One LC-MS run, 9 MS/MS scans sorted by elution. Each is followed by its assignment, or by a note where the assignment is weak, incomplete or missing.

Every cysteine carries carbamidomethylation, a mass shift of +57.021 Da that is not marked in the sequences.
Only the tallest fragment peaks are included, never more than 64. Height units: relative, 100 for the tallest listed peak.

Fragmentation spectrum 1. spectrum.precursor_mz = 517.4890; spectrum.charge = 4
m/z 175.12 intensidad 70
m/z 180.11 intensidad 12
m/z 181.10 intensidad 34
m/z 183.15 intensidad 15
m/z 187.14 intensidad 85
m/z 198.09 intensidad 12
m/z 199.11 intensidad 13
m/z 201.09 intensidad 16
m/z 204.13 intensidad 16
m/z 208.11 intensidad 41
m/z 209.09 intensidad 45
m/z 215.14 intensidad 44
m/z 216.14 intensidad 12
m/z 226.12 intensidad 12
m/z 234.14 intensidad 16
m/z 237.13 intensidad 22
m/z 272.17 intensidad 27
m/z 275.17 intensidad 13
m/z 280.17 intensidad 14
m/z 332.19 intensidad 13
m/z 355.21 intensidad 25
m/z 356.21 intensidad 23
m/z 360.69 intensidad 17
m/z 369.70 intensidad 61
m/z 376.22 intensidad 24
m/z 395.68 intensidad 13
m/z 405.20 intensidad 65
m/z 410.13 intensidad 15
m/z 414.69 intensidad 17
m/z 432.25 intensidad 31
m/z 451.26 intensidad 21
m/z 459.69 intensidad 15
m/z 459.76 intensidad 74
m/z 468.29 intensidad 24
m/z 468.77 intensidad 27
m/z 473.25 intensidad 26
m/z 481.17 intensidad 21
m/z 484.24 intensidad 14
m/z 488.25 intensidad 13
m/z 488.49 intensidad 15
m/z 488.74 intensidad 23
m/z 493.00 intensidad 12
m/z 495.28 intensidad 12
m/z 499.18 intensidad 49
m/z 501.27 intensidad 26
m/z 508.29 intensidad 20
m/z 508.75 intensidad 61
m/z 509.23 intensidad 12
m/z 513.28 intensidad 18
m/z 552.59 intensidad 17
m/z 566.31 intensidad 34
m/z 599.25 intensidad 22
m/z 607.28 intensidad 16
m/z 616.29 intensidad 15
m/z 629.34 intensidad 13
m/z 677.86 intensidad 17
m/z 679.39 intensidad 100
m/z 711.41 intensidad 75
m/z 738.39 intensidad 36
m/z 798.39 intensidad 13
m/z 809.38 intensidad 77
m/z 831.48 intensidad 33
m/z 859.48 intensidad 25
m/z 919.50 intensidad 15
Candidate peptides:
1. TLVHSSS[Phospho]DGHIDPQHTAGK, uncertain, 40%
2. TLVHSS[Phospho]SDGHIDPQHTAGK, outside chance, 25%
3. TLVHS[Phospho]SSDGHIDPQHTAGK, outside chance, 25%
These differ only in where the modification sits.
Labelled peaks, assuming the first: 187.14 = a2, 204.13 = y2, 215.14 = b2, 275.17 = y3, 360.69 = y7-H2O²⁺, 369.70 = y7²⁺, 376.22 = y4, 405.20 = b8-H3PO4²⁺, 451.26 = b4, 493.00 = precursor-H3PO4⁴⁺, 513.28 = y5, 616.29 = b12-H3PO4²⁺, 738.39 = y7, 809.38 = b8-H3PO4

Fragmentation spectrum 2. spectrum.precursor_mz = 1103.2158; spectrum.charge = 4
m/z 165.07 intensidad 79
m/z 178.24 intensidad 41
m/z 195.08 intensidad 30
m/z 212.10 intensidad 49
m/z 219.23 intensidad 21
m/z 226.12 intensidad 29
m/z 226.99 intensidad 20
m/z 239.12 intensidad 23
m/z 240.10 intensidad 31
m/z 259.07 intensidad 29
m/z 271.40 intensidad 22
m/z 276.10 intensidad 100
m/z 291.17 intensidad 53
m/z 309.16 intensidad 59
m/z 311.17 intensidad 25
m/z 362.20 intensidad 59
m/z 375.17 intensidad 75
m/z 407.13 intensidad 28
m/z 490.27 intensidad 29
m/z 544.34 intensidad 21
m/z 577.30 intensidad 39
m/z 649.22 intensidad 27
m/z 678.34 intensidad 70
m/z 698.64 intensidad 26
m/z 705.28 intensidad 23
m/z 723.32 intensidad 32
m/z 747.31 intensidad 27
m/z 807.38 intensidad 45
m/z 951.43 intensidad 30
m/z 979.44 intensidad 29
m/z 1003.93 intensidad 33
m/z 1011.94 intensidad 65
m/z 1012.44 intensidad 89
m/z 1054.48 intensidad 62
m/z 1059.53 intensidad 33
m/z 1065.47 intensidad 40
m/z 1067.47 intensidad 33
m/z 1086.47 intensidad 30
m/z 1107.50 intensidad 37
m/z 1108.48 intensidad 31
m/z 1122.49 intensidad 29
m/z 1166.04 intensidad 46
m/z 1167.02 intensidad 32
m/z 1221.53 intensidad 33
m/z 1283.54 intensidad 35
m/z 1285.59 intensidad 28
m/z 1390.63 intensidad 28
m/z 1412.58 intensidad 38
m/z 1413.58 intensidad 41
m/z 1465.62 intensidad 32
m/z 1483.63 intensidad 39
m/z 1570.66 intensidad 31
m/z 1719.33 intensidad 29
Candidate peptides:
1. M[Oxidation]QVDQEEPHTEEQQQQPQT[Phospho]PAENKAESEEMETSQAGSK, favoured, 80%
2. M[Oxidation]QVDQEEPHT[Phospho]EEQQQQPQTPAENKAESEEMETSQAGSK, outside chance, 10%
These differ only in where the modification sits.
Labelled peaks, assuming the first: 212.10 = b2-CH4SO, 259.07 = b2-NH3, 276.10 = b2, 291.17 = y3, 311.17 = b3-CH4SO, 362.20 = y4, 375.17 = b3, 407.13 = internal-PQT[Phospho], 490.27 = y5, 577.30 = y6, 678.34 = y7, 747.31 = b6, 807.38 = y8, 1011.94 = y19²⁺, 1012.44 = y19²⁺+i, 1067.47 = y10, 1166.04 = y22-H3PO4²⁺, 1283.54 = y12, 1412.58 = y13, 1413.58 = y13+i, 1465.62 = y14-H2O, 1483.63 = y14

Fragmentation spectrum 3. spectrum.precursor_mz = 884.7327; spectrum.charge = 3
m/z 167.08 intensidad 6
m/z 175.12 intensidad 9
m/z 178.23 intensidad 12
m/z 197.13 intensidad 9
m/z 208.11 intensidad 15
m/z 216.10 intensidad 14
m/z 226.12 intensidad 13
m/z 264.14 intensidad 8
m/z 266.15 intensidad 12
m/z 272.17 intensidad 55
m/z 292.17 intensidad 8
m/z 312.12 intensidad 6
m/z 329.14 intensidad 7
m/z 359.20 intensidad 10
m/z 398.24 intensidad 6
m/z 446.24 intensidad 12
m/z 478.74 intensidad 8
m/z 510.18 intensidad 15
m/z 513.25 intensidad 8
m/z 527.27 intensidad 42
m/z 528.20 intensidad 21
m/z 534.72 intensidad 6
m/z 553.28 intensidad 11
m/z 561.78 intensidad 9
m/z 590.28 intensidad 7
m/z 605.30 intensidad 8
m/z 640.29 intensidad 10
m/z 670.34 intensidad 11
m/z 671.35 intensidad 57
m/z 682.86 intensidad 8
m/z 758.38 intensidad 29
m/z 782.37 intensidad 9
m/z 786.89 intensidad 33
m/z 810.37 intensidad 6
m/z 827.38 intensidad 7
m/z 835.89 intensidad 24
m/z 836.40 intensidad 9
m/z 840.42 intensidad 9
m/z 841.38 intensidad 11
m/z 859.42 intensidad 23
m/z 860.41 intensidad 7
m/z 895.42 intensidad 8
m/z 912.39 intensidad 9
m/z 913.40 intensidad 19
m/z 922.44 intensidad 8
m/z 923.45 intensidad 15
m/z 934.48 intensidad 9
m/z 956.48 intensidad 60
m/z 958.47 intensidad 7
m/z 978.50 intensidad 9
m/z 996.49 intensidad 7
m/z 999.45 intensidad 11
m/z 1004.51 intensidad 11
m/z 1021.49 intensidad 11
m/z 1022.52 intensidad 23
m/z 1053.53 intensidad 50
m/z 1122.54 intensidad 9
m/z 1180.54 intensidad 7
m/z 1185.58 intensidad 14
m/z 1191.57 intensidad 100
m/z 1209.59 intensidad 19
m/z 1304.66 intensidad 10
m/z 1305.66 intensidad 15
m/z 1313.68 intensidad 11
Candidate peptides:
1. QAEDTISNASSQLSS[Phospho]PPTSPQSSPR, probable, 90%
2. QAEDTISNASSQLS[Phospho]SPPTSPQSSPR, outside chance, 5%
These differ only in where the modification sits.
Share of listed intensity explained: 47%
Labelled peaks, assuming the first: 175.12 = y1, 216.10 = internal-SQ, 226.12 = internal-PQ, 272.17 = y2, 312.12 = b3-NH3, 329.14 = b3, 359.20 = y3, 446.24 = y4, 478.74 = y9²⁺, 527.27 = y10²⁺, 528.20 = b5-NH3, 561.78 = y11-H3PO4²⁺, 605.30 = y12-H3PO4²⁺, 640.29 = b6-H2O, 671.35 = y6, 758.38 = y7, 859.42 = y8, 913.40 = b9-NH3, 956.48 = y9, 1053.53 = y10, 1209.59 = y12-H3PO4

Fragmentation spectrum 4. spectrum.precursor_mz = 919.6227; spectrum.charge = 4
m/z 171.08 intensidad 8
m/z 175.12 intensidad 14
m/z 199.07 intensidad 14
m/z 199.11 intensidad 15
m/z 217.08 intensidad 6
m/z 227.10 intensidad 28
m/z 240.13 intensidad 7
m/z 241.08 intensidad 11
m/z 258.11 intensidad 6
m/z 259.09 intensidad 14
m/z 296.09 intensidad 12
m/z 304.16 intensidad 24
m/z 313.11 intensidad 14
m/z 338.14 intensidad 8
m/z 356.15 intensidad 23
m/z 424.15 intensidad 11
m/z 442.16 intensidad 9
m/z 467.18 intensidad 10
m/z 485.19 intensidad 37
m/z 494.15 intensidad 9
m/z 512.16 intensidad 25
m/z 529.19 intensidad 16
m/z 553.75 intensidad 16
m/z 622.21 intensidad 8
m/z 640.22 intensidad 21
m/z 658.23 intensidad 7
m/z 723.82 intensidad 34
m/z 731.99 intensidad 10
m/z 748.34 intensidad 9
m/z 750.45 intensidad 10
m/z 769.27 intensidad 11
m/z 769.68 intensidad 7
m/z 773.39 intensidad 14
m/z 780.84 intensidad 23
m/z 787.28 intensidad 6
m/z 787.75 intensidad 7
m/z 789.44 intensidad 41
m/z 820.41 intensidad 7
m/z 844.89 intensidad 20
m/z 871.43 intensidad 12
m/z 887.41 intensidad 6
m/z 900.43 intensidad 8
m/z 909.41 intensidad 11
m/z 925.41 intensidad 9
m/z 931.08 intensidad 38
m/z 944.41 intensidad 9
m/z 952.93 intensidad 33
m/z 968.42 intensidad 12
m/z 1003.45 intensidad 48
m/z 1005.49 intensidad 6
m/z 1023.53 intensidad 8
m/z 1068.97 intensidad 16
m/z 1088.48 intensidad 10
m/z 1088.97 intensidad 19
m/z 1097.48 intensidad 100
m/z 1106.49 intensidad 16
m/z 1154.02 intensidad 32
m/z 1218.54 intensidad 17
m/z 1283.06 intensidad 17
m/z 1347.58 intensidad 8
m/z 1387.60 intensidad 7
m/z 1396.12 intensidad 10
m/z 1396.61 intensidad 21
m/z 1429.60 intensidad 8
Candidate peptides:
1. ESES[Phospho]DQEPEEEIGMTSEKNPQDEQERMEER, probable, 85%
2. ES[Phospho]ESDQEPEEEIGMTSEKNPQDEQERMEER, outside chance, 10%
These differ only in where the modification sits.
Share of listed intensity explained: 71%
Labelled peaks, assuming the first: 175.12 = y1, 199.07 = b2-H2O, 199.11 = internal-EP-CO, 217.08 = b2, 227.10 = internal-EP, 241.08 = internal-EE-H2O, 258.11 = internal-QE, 259.09 = internal-EE, 304.16 = y2, 338.14 = internal-EPE-H2O, 356.15 = internal-EPE, 485.19 = internal-EPEE, 553.75 = y8²⁺, 658.23 = b6-H3PO4, 723.82 = y11²⁺, 731.99 = y18³⁺, 769.68 = y19³⁺, 780.84 = y12²⁺, 787.28 = b7-H3PO4, 844.89 = y13²⁺, 909.41 = y14²⁺, 931.08 = y23³⁺, 944.41 = y15-NH3²⁺, 952.93 = y15²⁺, 1003.45 = y16²⁺, 1068.97 = y17²⁺, 1088.48 = y8-H2O, 1088.97 = y18-NH3²⁺, 1097.48 = y18²⁺, 1106.49 = y8, 1154.02 = y19²⁺, 1218.54 = y20²⁺, 1283.06 = y21²⁺, 1347.58 = y22²⁺, 1387.60 = y23-NH3²⁺, 1396.12 = y23²⁺, 1396.61 = y23²⁺+i, 1429.60 = y11-NH3

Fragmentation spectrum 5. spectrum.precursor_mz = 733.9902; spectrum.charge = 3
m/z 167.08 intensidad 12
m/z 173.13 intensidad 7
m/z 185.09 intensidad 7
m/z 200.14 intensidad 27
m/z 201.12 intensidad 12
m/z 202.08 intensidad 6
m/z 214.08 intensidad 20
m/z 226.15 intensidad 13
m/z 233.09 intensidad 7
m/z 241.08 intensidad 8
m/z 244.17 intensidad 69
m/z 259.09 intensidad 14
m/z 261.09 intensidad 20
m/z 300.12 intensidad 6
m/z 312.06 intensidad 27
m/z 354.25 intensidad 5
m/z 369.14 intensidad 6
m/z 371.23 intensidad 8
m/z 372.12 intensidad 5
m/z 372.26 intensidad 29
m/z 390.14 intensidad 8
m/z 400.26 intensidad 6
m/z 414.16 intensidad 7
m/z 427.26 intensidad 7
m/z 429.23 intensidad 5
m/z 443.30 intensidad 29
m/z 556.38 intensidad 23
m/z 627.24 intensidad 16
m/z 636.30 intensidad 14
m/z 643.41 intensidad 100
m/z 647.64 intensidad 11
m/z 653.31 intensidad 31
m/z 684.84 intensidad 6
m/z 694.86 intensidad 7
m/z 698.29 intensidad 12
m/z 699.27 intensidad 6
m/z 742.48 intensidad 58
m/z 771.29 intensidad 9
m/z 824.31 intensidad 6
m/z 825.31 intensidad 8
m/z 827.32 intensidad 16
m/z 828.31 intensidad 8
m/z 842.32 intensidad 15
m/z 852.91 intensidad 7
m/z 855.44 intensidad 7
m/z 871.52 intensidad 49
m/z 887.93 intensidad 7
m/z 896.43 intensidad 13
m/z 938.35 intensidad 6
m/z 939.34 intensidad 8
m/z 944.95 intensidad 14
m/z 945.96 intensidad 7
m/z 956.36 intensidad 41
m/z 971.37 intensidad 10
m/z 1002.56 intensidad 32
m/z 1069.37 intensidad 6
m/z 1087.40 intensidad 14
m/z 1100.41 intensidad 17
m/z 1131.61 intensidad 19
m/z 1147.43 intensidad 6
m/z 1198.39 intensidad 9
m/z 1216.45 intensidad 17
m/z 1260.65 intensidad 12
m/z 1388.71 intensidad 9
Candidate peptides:
1. SGS[Phospho]PSDNSGAEEMEVSLAKPK, favoured, 75%
2. S[Phospho]GSPSDNSGAEEMEVSLAKPK, outside chance, 25%
These differ only in where the modification sits.
Labelled peaks, assuming the first: 167.08 = internal-PS-H2O, 173.13 = internal-SL-CO, 185.09 = internal-PS, 200.14 = internal-AK, 201.12 = internal-SL, 202.08 = internal-NS, 214.08 = b3-H3PO4, 226.15 = y2-H2O, 233.09 = internal-EM-CO, 241.08 = internal-EE-H2O, 244.17 = y2, 259.09 = internal-EE, 261.09 = internal-EM, 300.12 = internal-PSD, 312.06 = b3, 354.25 = y3-H2O, 371.23 = internal-VSLA, 372.26 = y3, 390.14 = internal-EEM, 400.26 = internal-SLAK, 414.16 = internal-PSDN, 427.26 = y8-H2O²⁺, 429.23 = internal-EVSL, 443.30 = y4, 556.38 = y5, 627.24 = b7-H3PO4, 643.41 = y6, 694.86 = y13²⁺, 742.48 = y7, 771.29 = b9-H3PO4, 842.32 = b10-H3PO4, 852.91 = y16²⁺, 871.52 = y8, 896.43 = y17²⁺, 944.95 = y18²⁺, 971.37 = b11-H3PO4, 1002.56 = y9, 1100.41 = b12-H3PO4, 1131.61 = y10, 1198.39 = b12, 1260.65 = y11, 1388.71 = y13

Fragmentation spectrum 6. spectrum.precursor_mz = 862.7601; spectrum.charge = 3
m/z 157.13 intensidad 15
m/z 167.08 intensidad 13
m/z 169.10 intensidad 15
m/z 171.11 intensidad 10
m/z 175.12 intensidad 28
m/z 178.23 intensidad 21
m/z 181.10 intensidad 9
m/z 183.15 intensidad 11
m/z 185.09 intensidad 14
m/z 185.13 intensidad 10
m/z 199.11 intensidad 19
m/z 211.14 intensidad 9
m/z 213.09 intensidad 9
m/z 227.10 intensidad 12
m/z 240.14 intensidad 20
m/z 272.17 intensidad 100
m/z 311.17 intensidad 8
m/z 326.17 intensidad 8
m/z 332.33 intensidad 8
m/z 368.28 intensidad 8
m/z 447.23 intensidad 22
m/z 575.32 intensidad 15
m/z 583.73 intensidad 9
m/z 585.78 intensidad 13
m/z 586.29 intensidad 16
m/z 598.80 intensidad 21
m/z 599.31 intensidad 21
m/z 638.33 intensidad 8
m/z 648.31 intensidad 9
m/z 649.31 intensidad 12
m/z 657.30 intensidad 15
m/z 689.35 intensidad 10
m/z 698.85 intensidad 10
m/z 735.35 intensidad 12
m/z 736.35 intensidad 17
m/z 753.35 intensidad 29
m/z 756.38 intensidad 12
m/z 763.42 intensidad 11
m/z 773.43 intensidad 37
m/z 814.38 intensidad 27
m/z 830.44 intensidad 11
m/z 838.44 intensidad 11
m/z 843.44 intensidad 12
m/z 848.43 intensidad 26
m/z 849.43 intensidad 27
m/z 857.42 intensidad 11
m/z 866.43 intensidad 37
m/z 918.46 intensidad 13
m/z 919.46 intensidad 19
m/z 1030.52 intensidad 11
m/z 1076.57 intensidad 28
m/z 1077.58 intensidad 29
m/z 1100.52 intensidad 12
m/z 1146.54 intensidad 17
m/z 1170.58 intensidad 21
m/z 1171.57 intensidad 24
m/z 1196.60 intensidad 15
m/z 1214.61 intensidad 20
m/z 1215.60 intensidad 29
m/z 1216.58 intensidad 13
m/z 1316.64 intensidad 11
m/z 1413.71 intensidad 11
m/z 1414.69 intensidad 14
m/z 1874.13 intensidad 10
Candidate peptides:
1. ALEQSHSLPLPTPSSTS[Phospho]PTKGNTR, favoured, 70%
2. ALEQSHSLPLPTPSS[Phospho]TSPTKGNTR, outside chance, 10%
These differ only in where the modification sits.
Labelled peaks, assuming the first: 157.13 = a2, 175.12 = y1, 185.13 = b2, 447.23 = y4, 575.32 = y5, 648.31 = b6-H2O, 735.35 = b7-H2O, 753.35 = b7, 773.43 = y7, 838.44 = a8, 848.43 = b8-H2O, 849.43 = b8-H2O+i, 866.43 = b8, 1030.52 = y10-H3PO4, 1076.57 = b10, 1077.58 = b10+i, 1214.61 = y12-H3PO4, 1215.60 = y12-H3PO4+i

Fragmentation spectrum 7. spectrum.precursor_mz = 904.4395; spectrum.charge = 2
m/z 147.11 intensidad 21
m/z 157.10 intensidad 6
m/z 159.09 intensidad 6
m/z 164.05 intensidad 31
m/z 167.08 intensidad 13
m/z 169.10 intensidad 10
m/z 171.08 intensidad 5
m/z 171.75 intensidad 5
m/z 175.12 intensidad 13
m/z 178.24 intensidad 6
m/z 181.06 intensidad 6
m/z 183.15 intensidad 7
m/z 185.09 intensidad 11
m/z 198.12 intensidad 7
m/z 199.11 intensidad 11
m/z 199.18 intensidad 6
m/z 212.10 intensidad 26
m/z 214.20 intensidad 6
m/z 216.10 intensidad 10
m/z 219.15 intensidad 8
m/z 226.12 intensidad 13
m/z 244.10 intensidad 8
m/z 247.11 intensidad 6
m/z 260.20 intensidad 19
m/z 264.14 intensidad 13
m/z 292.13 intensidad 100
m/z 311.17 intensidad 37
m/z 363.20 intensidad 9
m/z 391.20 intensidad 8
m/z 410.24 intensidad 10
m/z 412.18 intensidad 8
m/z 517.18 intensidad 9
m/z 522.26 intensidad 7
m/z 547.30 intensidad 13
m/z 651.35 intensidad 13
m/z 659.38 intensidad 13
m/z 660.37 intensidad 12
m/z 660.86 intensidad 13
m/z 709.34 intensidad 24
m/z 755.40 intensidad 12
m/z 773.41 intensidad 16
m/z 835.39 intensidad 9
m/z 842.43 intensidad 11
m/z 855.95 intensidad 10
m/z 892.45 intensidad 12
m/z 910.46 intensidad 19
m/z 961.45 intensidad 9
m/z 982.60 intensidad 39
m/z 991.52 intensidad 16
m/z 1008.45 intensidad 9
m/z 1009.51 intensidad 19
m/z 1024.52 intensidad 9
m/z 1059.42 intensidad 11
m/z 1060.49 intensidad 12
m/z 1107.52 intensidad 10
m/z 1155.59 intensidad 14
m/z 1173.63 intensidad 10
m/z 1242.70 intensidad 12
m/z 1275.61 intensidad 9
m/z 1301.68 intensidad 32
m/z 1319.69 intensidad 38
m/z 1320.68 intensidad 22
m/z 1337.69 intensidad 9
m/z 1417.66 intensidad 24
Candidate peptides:
1. SGFVPNVVHSS[Phospho]EEVIK, probable, 85%
2. SGFVPNVVHS[Phospho]SEEVIK, outside chance, 15%
These differ only in where the modification sits.
Share of listed intensity explained: 40%
Labelled peaks, assuming the first: 147.11 = y1, 260.20 = y2, 264.14 = a3, 292.13 = b3, 311.17 = internal-VPN, 363.20 = a4, 391.20 = b4, 410.24 = internal-VPNV, 547.30 = internal-PNVVH, 709.34 = y12²⁺, 773.41 = y7-H3PO4, 910.46 = y8-H3PO4, 1008.45 = y8, 1024.52 = b10, 1107.52 = y9, 1319.69 = y12-H3PO4, 1417.66 = y12

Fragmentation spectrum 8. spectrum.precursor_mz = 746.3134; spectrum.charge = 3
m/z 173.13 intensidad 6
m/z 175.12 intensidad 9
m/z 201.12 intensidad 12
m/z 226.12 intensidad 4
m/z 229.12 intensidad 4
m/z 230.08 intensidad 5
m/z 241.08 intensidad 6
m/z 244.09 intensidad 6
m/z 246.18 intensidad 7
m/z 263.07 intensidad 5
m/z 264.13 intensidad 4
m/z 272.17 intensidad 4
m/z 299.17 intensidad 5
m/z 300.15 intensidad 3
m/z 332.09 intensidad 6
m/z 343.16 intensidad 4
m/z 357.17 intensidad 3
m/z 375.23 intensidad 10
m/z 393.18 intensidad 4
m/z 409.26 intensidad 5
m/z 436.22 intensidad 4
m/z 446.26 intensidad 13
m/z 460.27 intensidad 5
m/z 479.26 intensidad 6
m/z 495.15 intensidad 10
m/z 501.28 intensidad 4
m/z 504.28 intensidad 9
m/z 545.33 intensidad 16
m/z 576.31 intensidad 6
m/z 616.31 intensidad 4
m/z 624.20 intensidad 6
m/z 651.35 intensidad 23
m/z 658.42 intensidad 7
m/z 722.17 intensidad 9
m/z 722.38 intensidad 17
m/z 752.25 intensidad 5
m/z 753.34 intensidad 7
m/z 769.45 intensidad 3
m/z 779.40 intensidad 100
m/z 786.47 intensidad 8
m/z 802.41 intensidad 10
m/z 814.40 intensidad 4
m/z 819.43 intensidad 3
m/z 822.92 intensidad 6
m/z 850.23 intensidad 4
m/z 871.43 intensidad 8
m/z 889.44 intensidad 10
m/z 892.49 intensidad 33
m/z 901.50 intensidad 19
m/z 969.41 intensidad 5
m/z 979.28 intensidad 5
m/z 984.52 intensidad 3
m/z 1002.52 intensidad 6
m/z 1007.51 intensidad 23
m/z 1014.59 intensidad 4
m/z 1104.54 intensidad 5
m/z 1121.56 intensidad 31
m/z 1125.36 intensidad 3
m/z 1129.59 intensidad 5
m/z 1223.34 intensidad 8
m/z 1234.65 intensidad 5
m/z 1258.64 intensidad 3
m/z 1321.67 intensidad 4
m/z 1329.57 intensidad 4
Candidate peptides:
1. M[Oxidation]DS[Phospho]YEQEEDIDQIVAEVK, secure, 99%
Share of listed intensity explained: 27%
Labelled peaks: 246.18 = y2, 263.07 = b2, 300.15 = internal-VAE, 332.09 = b3-H3PO4, 357.17 = internal-IDQ, 446.26 = y4, 495.15 = b4-H3PO4, 545.33 = y5, 624.20 = b5-H3PO4, 658.42 = y6, 722.17 = b5, 752.25 = b6-H3PO4, 769.45 = y7-NH3, 786.47 = y7, 814.40 = y14-NH3²⁺, 850.23 = b6, 901.50 = y8, 979.28 = b7, 1014.59 = y9, 1125.36 = b9-H3PO4, 1129.59 = y10, 1223.34 = b9, 1258.64 = y11

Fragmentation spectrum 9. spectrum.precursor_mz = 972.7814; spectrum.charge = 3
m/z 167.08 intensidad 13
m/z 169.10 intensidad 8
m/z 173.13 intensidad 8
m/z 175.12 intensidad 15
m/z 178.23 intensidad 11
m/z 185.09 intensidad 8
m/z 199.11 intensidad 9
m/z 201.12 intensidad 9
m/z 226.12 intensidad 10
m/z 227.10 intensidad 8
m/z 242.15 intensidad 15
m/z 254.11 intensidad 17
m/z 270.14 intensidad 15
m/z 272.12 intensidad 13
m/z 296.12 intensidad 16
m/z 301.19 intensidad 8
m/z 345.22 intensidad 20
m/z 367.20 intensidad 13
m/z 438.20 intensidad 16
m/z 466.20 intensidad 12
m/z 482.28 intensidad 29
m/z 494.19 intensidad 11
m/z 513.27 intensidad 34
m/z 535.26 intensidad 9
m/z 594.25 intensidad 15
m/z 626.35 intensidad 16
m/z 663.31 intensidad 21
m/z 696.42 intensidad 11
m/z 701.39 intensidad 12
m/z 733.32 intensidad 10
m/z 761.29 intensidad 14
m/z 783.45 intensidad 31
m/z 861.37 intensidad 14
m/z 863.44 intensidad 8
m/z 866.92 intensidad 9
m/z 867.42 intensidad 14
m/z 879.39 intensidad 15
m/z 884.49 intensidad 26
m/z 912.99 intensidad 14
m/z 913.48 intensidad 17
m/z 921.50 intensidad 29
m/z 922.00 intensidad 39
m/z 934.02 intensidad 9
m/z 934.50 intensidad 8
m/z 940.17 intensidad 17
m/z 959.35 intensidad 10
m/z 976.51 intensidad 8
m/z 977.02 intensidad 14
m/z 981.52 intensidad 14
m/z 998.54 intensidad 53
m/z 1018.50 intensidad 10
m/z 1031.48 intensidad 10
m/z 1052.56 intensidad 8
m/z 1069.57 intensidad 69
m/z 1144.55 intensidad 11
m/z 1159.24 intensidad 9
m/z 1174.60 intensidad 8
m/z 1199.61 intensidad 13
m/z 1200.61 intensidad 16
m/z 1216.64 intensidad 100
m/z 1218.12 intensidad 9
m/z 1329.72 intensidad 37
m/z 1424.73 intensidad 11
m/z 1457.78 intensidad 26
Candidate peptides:
1. ES[Phospho]PS[Phospho]EGSLQPSSIQIFANTSTLHGIR, uncertain, 40%
2. ES[Phospho]PSEGS[Phospho]LQPSSIQIFANTSTLHGIR, uncertain, 40%
3. ESPS[Phospho]EGS[Phospho]LQPSSIQIFANTSTLHGIR, outside chance, 10%
These differ only in where the modification sits.
Labelled peaks, assuming the first: 167.08 = internal-PS-H2O, 173.13 = internal-SL-CO, 175.12 = y1, 185.09 = internal-PS, 201.12 = internal-SL, 226.12 = internal-QP, 242.15 = internal-LQ, 254.11 = internal-PSS-H2O, 272.12 = internal-PSS, 296.12 = b3-H3PO4, 345.22 = y3, 482.28 = y4, 513.27 = internal-PSSIQ, 626.35 = internal-PSSIQI, 696.42 = y6, 783.45 = y7, 884.49 = y8, 912.99 = y17-NH3²⁺, 921.50 = y17²⁺, 922.00 = y17²⁺+i, 976.51 = y18-H2O²⁺, 977.02 = y18-NH3²⁺, 998.54 = y9, 1069.57 = y10, 1199.61 = y11-NH3, 1200.61 = y11-NH3+i, 1216.64 = y11, 1329.72 = y12, 1457.78 = y13

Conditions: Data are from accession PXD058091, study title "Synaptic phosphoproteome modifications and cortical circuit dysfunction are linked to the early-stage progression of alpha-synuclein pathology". Sample origin: Mus musculus. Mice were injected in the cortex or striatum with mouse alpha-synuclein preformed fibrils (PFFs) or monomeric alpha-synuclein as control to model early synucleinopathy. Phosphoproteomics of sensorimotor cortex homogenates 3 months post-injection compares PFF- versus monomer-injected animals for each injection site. Sample details: strain: C57; material: sensorimotor cortex homogenate; treatment: monomeric alpha-synuclein (control); time: 3 months post-injection; extract: phosphopeptide enrichment (PolyMAC). Proteolysis was carried out with trypsin. The fragmentation method was HCD, and the measurements were made on Orbitrap Fusion Lumos.